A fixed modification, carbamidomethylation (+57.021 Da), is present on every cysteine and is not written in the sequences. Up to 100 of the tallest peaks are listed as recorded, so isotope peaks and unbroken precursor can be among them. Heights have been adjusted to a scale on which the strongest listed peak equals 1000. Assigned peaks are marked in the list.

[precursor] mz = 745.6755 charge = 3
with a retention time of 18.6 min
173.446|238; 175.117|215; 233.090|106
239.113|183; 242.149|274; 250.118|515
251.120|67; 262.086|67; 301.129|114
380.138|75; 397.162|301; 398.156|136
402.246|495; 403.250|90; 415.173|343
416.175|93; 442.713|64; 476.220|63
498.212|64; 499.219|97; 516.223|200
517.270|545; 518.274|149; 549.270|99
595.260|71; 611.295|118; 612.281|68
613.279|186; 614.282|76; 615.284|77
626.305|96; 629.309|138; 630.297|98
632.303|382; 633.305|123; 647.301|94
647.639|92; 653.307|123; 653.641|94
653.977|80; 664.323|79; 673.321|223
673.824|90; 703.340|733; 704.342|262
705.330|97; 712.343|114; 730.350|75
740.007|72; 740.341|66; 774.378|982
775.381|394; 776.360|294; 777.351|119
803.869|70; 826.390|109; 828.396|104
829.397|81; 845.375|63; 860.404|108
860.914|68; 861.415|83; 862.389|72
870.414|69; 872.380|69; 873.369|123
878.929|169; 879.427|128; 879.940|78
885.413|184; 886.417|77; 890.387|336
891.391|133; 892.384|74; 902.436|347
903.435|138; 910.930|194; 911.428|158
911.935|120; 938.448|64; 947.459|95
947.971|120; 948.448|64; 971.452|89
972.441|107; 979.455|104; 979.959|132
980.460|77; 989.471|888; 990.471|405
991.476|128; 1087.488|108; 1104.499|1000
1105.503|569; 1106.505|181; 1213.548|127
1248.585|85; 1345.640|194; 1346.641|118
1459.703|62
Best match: no confident match

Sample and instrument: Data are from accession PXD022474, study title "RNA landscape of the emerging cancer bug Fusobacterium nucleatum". Organism of origin: Fusobacterium nucleatum subsp. nucleatum ATCC 23726. Recorded for this sample: strain: ATCC 23726. The sample was digested using trypsin. Instrument: Orbitrap Fusion; fragmentation: HCD.